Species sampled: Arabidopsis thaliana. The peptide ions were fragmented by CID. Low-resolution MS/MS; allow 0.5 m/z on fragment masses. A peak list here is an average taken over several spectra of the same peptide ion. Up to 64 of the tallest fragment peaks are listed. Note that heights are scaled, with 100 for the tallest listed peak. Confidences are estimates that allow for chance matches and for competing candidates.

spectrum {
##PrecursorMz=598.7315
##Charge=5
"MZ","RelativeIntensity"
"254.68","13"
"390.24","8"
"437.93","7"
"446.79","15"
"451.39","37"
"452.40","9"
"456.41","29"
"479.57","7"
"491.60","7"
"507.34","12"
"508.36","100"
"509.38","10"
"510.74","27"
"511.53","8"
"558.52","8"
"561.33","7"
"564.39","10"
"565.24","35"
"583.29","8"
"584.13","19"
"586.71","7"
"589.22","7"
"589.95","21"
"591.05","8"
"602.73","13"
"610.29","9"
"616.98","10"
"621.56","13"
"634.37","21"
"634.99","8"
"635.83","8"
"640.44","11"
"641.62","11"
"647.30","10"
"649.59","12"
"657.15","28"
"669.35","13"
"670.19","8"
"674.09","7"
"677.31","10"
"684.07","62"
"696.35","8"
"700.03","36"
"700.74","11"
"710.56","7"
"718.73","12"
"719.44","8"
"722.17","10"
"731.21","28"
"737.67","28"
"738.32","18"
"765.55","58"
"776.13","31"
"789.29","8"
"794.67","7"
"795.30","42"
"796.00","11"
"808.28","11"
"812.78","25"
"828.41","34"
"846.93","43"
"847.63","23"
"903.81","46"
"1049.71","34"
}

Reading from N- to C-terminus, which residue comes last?
Lysine, written K.

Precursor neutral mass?
2988.621 Da; that is (m/z − 1.00728) times 5.

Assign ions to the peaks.
* 254.68 = y2^2
* 446.79 = y6^2
* 451.39 = y1
* 452.40 = y1 iso1
* 508.36 = y2
* 509.38 = y2 iso1
* 634.37 = b6^2
* 649.59 = y9^2
* 684.07 = b7^2
* 731.21 = y10^2
* 737.67 = b1
* 765.55 = b8^2
* 812.78 = y11^2
* 846.93 = b9^2
* 903.81 = b10^2
* 1049.71 = b12^2

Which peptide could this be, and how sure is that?
[iTRAQ8plex]-K[iTRAQ8plex]DETGQVYYLYEIDGVGK[iTRAQ8plex] - 99%

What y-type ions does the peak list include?
y1, y2, y6, y9, y10 and y11.

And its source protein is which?
Thylakoid lumenal 19 kDa protein, chloroplastic (At3g63540, P82658), residues 167 to 184.

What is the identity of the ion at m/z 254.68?
At m/z 254.68: y2^2, corresponding to the last 2 residues (GK), charge 2+.